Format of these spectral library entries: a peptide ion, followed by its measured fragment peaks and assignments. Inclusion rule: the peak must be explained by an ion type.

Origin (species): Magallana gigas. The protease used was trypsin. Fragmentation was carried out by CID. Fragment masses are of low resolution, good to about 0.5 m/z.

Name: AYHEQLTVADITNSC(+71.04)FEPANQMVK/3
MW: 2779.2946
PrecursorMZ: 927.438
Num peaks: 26
619.1 10 y5 or y10++
770.6 9 y13++
772.6 12 b14++
787.4 100 y7
788.4 40 y7 M+1
843.4 6 b7
850.5 19 b15-H2O++
859.6 16 b15++
898.4 6 y8-H2O
899.4 6 y8-NH3
916.4 58 y8
917.5 12 y8 M+1
942.3 8 b8
988.6 42 b17-H2O++
997.6 53 b17++
1013.5 9 b9
1063.5 22 y9
1064.5 14 y9 M+1
1081.6 8 b19++
1128.4 11 b10
1202.8 15 b21++
1237.6 8 y10
1241.5 9 b11
1242.5 7 b11 M+1
1268.5 12 b22++
1317.8 35 b23++
Estimated confidence: 90%